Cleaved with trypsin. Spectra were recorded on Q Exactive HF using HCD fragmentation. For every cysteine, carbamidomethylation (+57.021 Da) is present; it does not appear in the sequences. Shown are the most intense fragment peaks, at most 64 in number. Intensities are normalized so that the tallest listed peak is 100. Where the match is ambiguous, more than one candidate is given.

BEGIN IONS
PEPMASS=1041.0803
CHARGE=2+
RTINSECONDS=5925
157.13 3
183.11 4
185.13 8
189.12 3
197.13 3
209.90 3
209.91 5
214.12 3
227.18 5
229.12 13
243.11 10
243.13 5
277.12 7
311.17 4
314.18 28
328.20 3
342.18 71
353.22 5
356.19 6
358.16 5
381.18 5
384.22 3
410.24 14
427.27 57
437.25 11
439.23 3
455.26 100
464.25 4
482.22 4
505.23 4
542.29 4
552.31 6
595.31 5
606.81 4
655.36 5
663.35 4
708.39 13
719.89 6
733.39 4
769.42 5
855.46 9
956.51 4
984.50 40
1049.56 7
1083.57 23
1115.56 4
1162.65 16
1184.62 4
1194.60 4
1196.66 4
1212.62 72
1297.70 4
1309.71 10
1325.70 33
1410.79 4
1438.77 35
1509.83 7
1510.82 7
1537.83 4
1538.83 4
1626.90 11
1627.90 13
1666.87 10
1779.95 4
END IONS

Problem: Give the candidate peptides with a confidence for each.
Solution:
* GAGGVIPPN(deam)ATLLFEVELLAV, probability 90%

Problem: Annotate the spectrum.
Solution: 455.26 -> b6+; 342.18 -> b5+; 427.27 -> a6+; 1438.77 -> b15+; 314.18 -> a5+; 1162.65 -> b13+; 1627.90 -> y15+ iso1; 437.25 -> b6-H2O+; 1626.90 -> y15+; 1666.87 -> b17+; 243.11 -> b4+; 1309.71 -> b14+; 1049.56 -> b12+; 1509.83 -> a16+; 552.31 -> b7+; 595.31 -> internal-PPN(deam)ATL; 358.16 -> internal-EVE; 381.18 -> internal-PPN(deam)A; 1538.83 -> b16+ iso1; 505.23 -> internal-FEVE; 1537.83 -> b16+; 1779.95 -> b18+; 482.22 -> internal-PPN(deam)AT; 214.12 -> internal-GGV; 189.12 -> y2+

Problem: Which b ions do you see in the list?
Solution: b4, b5, b6, b7, b12, b13, b14, b15, b16, b17 and b18.

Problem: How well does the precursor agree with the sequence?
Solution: +0.2 ppm, based on a calculated m/z of 1041.0801.